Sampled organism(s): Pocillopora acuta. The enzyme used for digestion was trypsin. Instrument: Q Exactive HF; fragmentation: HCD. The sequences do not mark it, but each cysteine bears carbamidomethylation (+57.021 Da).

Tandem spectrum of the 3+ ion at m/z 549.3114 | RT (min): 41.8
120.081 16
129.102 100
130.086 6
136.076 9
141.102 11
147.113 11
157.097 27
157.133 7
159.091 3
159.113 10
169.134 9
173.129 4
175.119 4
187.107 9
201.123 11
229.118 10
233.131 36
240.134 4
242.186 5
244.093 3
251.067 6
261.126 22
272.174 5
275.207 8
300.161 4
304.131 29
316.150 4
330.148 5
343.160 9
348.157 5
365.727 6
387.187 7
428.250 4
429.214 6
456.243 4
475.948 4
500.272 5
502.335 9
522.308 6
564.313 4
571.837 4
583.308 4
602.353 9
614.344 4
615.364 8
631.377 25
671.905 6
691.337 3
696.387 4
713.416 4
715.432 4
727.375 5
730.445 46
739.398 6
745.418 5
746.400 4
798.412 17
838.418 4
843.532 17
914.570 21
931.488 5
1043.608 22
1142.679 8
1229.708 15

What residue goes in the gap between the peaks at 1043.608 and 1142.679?
The match is valine (V): gap 99.071, residue mass 99.068.

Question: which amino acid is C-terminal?
K (lysine).

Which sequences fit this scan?
GVM(ox)LSVEAIVENLKK 99%

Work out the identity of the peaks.
129.102 = a2, 130.086 = y1-NH3, 147.113 = y1, 157.097 = b2, 159.113 = int(SV-CO), 173.129 = int(LS-CO), 187.107 = int(SV), 201.123 = int(LS), 229.118 = int(VE), 233.131 = int(M(ox)L-CO), 240.134 = b3-CH4SO, 242.186 = int(LK), 244.093 = int(EN), 261.126 = int(M(ox)L), 275.207 = y2, 304.131 = b3, 316.150 = int(SVE), 330.148 = int(M(ox)LS-H2O), 343.160 = int(VEN), 348.157 = int(M(ox)LS), 365.727 = y6++, 387.187 = int(SVEA), 456.243 = int(IVEN), 502.335 = y4, 522.308 = y9++, 571.837 = y10++, 614.344 = y5-NH3, 615.364 = y11++, 631.377 = y5, 671.905 = y12++, 713.416 = y6-NH3, 730.445 = y6, 739.398 = b8-CH4SO, 745.418 = y13++, 843.532 = y7, 914.570 = y8, 1043.608 = y9, 1142.679 = y10, 1229.708 = y11

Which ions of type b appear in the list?
b2 and b3.

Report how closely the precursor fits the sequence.
+0.2 ppm, based on a calculated m/z of 549.3113.

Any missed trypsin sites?
The chain stayed uncut after K14, which makes 1.